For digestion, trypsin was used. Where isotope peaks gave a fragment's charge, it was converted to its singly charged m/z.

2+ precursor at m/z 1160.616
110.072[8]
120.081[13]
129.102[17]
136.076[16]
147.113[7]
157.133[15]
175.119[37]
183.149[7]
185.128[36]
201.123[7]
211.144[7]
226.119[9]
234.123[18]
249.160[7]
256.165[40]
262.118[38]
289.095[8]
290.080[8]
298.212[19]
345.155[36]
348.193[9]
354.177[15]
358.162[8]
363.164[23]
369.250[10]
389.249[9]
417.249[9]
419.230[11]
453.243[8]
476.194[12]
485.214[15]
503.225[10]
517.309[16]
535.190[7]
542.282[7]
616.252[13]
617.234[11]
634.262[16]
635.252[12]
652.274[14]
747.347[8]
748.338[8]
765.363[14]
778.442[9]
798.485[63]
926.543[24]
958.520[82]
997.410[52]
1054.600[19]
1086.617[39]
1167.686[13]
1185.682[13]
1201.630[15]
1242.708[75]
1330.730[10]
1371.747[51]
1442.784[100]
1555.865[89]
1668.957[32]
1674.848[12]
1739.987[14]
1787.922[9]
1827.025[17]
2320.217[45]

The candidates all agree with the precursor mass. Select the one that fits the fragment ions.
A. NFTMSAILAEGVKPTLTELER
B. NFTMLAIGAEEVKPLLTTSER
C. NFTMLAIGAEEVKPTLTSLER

Choose A, NFTMSAILAEGVKPTLTELER.

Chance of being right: 99%
Peak labels: {"y1": 175.119, "y3": 417.249, "y8": 958.520, "y9": 1086.617, "y10": 1185.682, "y11": 1242.708, "y12": 1371.747, "y13": 1442.784, "y14": 1555.865, "y14^2+": 778.442, "y15": 1668.957, "y16": 1739.987, "y17": 1827.025, "b2": 262.118, "b3": 363.164, "b6": 652.274, "b7": 765.363, "y10-H2O": 1167.686, "b3-H2O": 345.155, "b4-H2O": 476.194, "b6-H2O": 634.262, "b6-NH3": 635.252, "b7-H2O": 747.347, "b7-NH3": 748.338, "a2": 234.123, "parent": 2320.217, "internal-AI-CO": 157.133, "internal-AI": 185.128, "internal-AIL": 298.212, "internal-AILA": 369.250, "internal-PTLTE": 542.282, "immonium F": 120.081}